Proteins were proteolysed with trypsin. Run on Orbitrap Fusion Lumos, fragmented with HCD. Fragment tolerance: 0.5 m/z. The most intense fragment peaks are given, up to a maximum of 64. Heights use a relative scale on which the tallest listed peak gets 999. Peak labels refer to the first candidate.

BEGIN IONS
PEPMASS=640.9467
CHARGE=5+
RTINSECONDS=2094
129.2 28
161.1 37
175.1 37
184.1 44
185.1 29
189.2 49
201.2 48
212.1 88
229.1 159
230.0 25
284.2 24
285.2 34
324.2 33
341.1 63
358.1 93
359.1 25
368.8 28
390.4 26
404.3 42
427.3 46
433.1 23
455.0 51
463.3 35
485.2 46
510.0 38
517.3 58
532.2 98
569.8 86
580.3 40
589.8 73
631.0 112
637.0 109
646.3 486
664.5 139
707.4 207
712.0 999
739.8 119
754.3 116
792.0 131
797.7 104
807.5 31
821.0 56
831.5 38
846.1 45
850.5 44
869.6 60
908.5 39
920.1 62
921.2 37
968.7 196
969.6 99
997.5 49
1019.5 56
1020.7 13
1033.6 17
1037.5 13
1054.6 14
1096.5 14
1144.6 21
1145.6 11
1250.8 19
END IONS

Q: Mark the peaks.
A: [(175.1, "y1 +R"), (285.2, "y5++"), (631.0, "y11++"), (797.7, "y14++ +PHV"), (869.6, "y16++ +GS"), (920.1, "y17++ +T"), (968.7, "y18++ +P"), (646.3, "y18+++"), (229.1, "b2 +NN"), (358.1, "b3 +E"), (455.0, "b4 +P"), (212.1, "b2-NH3"), (201.2, "a2")]

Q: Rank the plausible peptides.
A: NNEPALRGQLATPTGSPHVTTVHRPLPPSR 0.99

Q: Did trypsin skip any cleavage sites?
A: Missed after R7; count 1.

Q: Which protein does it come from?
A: Phosphatase and actin regulator 3 (Phactr3, Q8BYK5), residues 262 to 291.